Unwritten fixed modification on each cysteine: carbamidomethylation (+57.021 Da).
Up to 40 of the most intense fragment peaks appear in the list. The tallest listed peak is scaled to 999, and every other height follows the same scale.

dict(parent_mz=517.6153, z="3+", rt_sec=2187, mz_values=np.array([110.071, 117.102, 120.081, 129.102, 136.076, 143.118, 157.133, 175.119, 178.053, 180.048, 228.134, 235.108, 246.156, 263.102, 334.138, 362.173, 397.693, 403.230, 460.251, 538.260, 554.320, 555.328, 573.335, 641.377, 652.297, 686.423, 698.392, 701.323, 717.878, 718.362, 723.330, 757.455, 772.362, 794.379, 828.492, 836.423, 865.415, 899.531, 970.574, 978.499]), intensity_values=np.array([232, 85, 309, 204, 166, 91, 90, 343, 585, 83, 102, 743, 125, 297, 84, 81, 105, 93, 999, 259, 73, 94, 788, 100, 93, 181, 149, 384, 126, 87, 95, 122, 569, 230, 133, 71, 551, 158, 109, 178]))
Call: VQESHAAAAILGVER (confidence 99%)
Chemical formula: C66H111N21O22
Explained intensity: 49%
Cleavages seen: 11 of 14
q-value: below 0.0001
Taxon: Amycolatopsis mediterranei
Identified fragments:
y(1): 175.12
y(3): 403.23
y(4): 460.25
y(5): 573.34
y(6): 686.42
y(7): 757.46
y(8): 828.49
y(9): 899.53
y(10): 970.57
y(11)^2: 554.32
b(2): 228.13
b(7)^2: 362.17
b(8): 794.38
b(8)^2: 397.69
b(9): 865.42
b(10): 978.50
y(5)-H2O: 555.33
immonium H: 110.07
Probable co-eluting peptide: DFAYYEAR (2+, m/z 517.73): y(2) 246.16, b(2) 263.10, b(3) 334.14, y(4) 538.26, y(5) 701.32, y(6) 772.36

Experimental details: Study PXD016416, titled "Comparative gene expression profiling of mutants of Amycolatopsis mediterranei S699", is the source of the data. Sample from Amycolatopsis mediterranei S699. Sample conditions: material: cells. Enzymatic digestion was performed using trypsin. The experiment used Q Exactive as its mass spectrometer.